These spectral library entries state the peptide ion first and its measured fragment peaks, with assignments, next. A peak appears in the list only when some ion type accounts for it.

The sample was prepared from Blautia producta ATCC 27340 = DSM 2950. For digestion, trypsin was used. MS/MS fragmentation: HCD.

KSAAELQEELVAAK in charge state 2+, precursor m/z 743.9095
(101.107 7.9%) = a1
(102.055 12.2%) = imm(E)
(129.102 100.0%) = y1-H2O
(130.086 20.9%) = y1-NH3
(147.112 35.6%) = y1
(171.112 7.0%) = internal VA
(201.122 24.1%) = y2-NH3
(216.133 10.4%) = b2
(218.149 28.9%) = y2
(230.112 14.6%) = internal SAA
(242.150 8.1%) = internal LQ
(289.185 56.7%) = y3
(314.169 13.2%) = internal AEL
(358.208 8.6%) = b4
(388.253 15.1%) = y4
(469.243 7.4%) = b5-H2O
(487.248 14.3%) = b5
(501.339 12.8%) = y5
(550.286 10.9%) = b10^2
(599.818 11.5%) = b11^2
(600.330 12.7%) = b6
(630.382 7.8%) = y6
(728.386 10.3%) = b7
(734.910 21.3%) = prec-H2O^2
(735.395 14.8%) = prec-NH3^2
(759.415 18.1%) = y7
(857.432 10.9%) = b8
(887.483 27.0%) = y8
(986.477 33.3%) = b9
(1000.560 35.8%) = y9
(1099.557 37.8%) = b10
(1129.608 24.0%) = y10
(1181.601 7.8%) = b11-NH3
(1198.624 26.0%) = b11
(1200.640 22.5%) = y11
(1269.662 12.4%) = b12
(1271.679 26.9%) = y12
(1340.693 13.9%) = b13
(1358.718 54.0%) = y13
Probability correct: 99%